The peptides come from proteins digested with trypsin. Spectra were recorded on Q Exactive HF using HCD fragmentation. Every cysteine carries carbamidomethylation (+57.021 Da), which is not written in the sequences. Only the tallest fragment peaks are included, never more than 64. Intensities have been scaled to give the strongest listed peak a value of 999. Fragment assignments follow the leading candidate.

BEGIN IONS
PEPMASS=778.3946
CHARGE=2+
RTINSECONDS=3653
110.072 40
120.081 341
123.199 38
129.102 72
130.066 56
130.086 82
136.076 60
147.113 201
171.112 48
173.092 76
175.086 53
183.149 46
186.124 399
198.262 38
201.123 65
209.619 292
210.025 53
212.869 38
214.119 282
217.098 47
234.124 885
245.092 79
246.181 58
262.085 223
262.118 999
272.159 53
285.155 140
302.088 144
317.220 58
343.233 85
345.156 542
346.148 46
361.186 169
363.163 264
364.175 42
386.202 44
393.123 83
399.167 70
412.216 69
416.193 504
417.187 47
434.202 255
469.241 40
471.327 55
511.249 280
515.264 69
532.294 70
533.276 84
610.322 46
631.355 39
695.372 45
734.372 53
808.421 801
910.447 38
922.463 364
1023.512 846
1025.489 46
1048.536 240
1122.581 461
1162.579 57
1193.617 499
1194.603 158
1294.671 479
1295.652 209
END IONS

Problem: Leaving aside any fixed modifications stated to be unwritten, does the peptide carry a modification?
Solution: None to report.

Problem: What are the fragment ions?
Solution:
147.11,y1
511.25,y4
610.32,y5
808.42,y7
922.46,y8
1023.51,y9
1122.58,y10
1193.62,y11
1294.67,y12
262.12,b2
363.16,b3
434.20,b4
533.28,b5
129.10,y1-H2O
130.09,y1-NH3
245.09,b2-NH3
345.16,b3-H2O
416.19,b4-H2O
515.26,b5-H2O
234.12,a2
171.11,int(AV)
173.09,int(TA)
186.12,int(VN-CO)
201.12,int(VT)
214.12,int(VN)
272.16,int(TAV)
386.20,int(AVTN)
412.22,int(VTNP)
120.08,imm. F
136.08,imm. Y

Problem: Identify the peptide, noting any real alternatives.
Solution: NFTAVTNPTVNSYK (fairly confident)

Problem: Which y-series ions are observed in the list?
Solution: y1, y4, y5, y7, y8, y9, y10, y11 and y12.

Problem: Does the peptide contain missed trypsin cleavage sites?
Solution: Missed cleavages: none.